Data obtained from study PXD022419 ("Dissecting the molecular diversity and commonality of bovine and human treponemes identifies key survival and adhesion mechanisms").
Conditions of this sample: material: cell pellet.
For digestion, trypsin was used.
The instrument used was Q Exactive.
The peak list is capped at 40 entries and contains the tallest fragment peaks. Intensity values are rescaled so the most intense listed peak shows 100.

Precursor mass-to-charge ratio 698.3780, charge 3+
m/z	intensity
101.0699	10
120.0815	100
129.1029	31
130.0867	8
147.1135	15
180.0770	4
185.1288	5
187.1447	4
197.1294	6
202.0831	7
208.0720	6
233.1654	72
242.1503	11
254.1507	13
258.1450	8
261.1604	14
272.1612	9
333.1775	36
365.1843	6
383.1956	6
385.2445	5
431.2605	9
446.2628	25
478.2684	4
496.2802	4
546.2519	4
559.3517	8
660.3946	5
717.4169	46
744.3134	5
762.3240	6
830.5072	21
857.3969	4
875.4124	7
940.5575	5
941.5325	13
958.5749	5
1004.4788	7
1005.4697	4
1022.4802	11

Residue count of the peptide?
The peptide is 19 residues long.

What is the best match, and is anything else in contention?
FISNSKEDTIQLGTLIGEK (confidence 0.99)

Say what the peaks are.
120.0815: imm F | 233.1654: a2 | 717.4169: y7 | 333.1775: y3 | 129.1029: y1-H2O | 446.2628: y4 | 830.5072: y8 | 147.1135: y1 | 261.1604: b2 | 941.5325: y9-NH3 | 254.1507: internal LGT-H2O | 242.1503: internal IQ | 1022.4802: b9 | 101.0699: imm Q | 272.1612: internal LGT | 130.0867: y1-NH3 | 258.1450: y2-H2O | 559.3517: y5 | 1004.4788: b9-H2O | 202.0831: internal SN | 660.3946: y6 | 385.2445: internal LGTL | 940.5575: y9-H2O

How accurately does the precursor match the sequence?
Compared with the calculated m/z (698.3757), the error amounts to +3.3 ppm.

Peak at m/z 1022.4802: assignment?
m/z 1022.4802, ion b9, the first 9 residues (FISNSKEDT), charge 1+.